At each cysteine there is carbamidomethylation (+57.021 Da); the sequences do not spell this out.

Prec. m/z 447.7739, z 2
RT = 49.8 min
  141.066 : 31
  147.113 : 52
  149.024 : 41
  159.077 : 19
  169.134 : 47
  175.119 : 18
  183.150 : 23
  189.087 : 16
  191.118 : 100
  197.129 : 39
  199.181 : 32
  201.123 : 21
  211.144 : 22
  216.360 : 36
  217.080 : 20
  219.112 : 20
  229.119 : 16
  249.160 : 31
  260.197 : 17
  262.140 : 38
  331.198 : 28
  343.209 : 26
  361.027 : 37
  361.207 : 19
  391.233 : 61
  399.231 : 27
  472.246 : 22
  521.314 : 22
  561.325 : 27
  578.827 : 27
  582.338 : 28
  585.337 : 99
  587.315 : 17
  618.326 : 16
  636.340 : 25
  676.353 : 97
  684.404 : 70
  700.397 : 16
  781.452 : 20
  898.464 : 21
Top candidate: LPVLEPAR (99%)
Molecular formula: C41H71N11O11 | Matched intensity: 25% | Backbone bonds with an ion: 5 of 7 | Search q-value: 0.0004 | Protein match: Solute carrier family 38 member 10 (SLC38A10, A0A3Q1LQW5) | Protein positions: 845-852
Fragment ions:
  141.066 : 31 [unknown]
  147.113 : 52 [unknown]
  149.024 : 41 [unknown]
  159.077 : 19 [unknown]
  169.134 : 47 [unknown]
  175.119 : 18 [y1]
  183.150 : 23 [a2]
  189.087 : 16 [unknown]
  191.118 : 100 [unknown]
  197.129 : 39 [unknown]
  199.181 : 32 [unknown]
  201.123 : 21 [unknown]
  211.144 : 22 [b2]
  216.360 : 36 [unknown]
  217.080 : 20 [unknown]
  219.112 : 20 [unknown]
  229.119 : 16 [unknown]
  249.160 : 31 [unknown]
  260.197 : 17 [unknown]
  262.140 : 38 [unknown]
  331.198 : 28 [unknown]
  343.209 : 26 [y3]
  361.027 : 37 [unknown]
  361.207 : 19 [unknown]
  391.233 : 61 [y7^2]
  399.231 : 27 [unknown]
  472.246 : 22 [unknown]
  521.314 : 22 [unknown]
  561.325 : 27 [unknown]
  578.827 : 27 [unknown]
  582.338 : 28 [unknown]
  585.337 : 99 [y5]
  587.315 : 17 [unknown]
  618.326 : 16 [unknown]
  636.340 : 25 [unknown]
  676.353 : 97 [unknown]
  684.404 : 70 [y6]
  700.397 : 16 [unknown]
  781.452 : 20 [y7]
  898.464 : 21 [unknown]

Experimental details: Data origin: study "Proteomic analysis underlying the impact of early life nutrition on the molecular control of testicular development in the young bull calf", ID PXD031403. Source species: Bos taurus. Conditions of this sample: material: testes parenchyma. Enzymatic digestion was performed using trypsin. Acquisition details: instrument Q Exactive, fragmentation HCD.